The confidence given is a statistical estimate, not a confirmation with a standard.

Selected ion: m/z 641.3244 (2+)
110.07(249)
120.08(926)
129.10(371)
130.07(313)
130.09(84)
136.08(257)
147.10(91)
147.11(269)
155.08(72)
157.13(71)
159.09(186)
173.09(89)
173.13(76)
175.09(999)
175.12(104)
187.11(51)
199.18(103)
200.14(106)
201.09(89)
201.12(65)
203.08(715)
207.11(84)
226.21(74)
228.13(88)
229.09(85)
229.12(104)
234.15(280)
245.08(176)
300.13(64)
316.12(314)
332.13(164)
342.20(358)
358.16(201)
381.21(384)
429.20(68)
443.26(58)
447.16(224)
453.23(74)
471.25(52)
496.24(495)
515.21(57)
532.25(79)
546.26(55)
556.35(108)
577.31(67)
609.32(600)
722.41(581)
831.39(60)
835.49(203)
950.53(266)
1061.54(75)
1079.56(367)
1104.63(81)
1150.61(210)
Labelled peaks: imm(F) 120.08 | y1-H2O 129.10 | y1-NH3 130.09 | y1 147.11 | AE-CO internal 173.09 | a2 175.09 | AE internal 201.09 | DI-CO internal 201.12 | b2 203.08 | DI internal 229.12 | y2 234.15 | ED internal 245.08 | AED internal 316.12 | b3 332.13 | DII internal 342.20 | EDI internal 358.16 | y3 381.21 | AEDI internal 429.20 | b4 447.16 | EDII internal 471.25 | y4 496.24 | y5 609.32 | y6 722.41 | y7 835.49 | y8 950.53 | y9-H2O 1061.54 | y9 1079.56 | y10 1150.61
ID: MAEDIILDFSK, very strong, 99%
Modified residues: none
Monoisotopic mass: 1280.6322 Da
Precursor error: +1.6 ppm
Cleavages seen: 10 of 10
Neutral mass: 1280.634 Da
Order not fixed by the main ion series: none

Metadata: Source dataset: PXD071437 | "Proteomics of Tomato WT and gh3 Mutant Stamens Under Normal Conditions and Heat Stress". The sample was obtained from Solanum lycopersicum. Recorded for this sample: strain: Micro-Tom; material: stamens from 10 mm floral buds. The enzyme used for digestion was trypsin. The mass spectrometer used for acquisition was Q Exactive.